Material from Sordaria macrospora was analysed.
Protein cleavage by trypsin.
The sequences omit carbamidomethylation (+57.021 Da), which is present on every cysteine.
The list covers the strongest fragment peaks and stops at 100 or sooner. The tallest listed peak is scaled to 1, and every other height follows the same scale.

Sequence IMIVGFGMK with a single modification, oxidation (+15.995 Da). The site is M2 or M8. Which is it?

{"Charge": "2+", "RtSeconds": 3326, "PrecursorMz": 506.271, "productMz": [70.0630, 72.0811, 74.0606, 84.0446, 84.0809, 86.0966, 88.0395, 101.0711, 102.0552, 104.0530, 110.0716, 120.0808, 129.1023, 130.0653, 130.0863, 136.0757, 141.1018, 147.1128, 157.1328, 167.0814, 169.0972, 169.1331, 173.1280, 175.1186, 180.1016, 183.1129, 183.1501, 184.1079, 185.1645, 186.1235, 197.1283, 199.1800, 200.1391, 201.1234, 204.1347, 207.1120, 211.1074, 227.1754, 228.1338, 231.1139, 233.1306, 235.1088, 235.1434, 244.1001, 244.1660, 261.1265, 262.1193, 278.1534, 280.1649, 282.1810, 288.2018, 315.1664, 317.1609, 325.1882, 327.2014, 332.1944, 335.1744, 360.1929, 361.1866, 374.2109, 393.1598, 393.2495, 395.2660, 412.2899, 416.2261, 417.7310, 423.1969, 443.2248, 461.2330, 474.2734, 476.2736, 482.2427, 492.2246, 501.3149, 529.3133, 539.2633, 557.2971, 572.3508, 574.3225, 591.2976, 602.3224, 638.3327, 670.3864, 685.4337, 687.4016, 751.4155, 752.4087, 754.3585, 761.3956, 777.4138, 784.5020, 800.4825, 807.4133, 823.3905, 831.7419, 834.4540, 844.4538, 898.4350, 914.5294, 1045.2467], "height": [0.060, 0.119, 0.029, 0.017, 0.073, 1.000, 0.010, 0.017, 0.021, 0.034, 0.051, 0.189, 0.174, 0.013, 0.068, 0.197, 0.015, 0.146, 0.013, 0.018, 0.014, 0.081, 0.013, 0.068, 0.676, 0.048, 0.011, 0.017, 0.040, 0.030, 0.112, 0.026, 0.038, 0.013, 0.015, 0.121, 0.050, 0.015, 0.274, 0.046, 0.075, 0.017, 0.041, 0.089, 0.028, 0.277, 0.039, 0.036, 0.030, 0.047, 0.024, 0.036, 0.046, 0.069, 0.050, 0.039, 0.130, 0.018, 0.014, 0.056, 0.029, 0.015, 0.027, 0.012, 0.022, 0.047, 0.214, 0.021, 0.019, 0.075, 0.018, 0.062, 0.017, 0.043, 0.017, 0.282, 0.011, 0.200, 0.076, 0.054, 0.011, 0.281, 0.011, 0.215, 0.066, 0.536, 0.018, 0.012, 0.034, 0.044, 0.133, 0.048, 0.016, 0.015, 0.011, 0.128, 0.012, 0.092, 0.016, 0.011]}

Position of the modification: M2. Written out: IM[Oxidation]IVGFGMK. Agreement with y5 at 539.2633, y6 at 638.3327 and y7 at 751.4155 is found for M2 but not for M8.

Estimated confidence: 99%
Marked peaks: 72.0811 Imm-V, 84.0809 Imm-K-NH3, 86.0966 Imm-L/I, 104.0530 Imm-M, 120.0808 Imm-F, 129.1023 y1-H2O, 130.0863 y1-NH3, 147.1128 y1, 197.1283 b2-CH4SO, 233.1306 a2, 261.1265 b2, 262.1193 internal-GFG, 278.1534 y2, 335.1744 y3, 360.1929 internal-M[Oxidation]IV, 361.1866 internal-VGFG, 374.2109 b3, 393.1598 internal-GFGM, 474.2734 prec-CH4SO^2, 482.2427 y4, 539.2633 y5, 638.3327 y6, 751.4155 y7, 834.4540 y8-CH4SO